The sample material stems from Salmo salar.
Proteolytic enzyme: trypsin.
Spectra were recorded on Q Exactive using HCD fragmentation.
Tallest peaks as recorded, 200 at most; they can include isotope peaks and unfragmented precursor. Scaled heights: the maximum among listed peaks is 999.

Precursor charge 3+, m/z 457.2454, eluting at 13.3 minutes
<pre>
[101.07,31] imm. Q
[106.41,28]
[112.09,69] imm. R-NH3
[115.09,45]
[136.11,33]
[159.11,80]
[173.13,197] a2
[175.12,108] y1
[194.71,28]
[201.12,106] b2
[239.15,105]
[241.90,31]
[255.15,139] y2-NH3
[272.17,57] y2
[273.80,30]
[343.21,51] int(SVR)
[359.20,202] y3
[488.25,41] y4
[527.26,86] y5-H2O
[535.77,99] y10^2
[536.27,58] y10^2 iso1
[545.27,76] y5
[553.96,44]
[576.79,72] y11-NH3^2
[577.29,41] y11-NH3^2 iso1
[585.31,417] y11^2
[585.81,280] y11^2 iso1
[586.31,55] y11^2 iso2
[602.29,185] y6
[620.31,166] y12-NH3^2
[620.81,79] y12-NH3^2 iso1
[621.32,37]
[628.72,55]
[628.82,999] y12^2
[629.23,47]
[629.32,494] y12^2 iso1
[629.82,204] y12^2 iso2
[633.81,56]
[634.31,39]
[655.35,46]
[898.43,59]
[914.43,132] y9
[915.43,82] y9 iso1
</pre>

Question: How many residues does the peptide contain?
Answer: Length: 13 residues.

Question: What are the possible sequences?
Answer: {"LSVRPSQGGESPR": "almost certain"}

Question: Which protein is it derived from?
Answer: Fibronectin (LOC106593628, A0ABM3D587), residues 1125 to 1137 (other genes whose proteins hold it: 1).